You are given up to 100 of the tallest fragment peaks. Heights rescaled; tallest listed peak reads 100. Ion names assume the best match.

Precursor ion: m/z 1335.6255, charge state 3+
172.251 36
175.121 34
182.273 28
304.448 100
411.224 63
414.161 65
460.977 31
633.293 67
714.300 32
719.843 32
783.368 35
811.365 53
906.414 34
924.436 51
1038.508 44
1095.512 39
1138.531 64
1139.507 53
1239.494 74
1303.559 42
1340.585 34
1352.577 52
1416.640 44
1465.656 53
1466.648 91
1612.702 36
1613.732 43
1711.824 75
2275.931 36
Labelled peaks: 411.224 = y3, 414.161 = int. PGGSD, 1138.531 = y21++, 1239.494 = y9, 1303.559 = b11, 1352.577 = y10, 1416.640 = b12, 1465.656 = y11, 1466.648 = y11 isotope, 1613.732 = b14-NH3, 1711.824 = b15-H2O
Assignment: YSEPLEEHGNFLITVPGGSDGPSGVLIC[Cysteinyl]SENYITYK (less likely, 35%); anything else (more likely than not, 65%)
Precursor neutral mass: 4003.855 Da

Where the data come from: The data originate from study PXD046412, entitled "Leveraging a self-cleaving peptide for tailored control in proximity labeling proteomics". The sample was prepared from Homo sapiens. Conditions of this sample: material: cells; extract: streptavidin pull-down of biotinylated proteins. Protease for the digest: trypsin. MS/MS acquired on Q Exactive HF. The software merged each recognised isotope cluster into one peak at charge 1.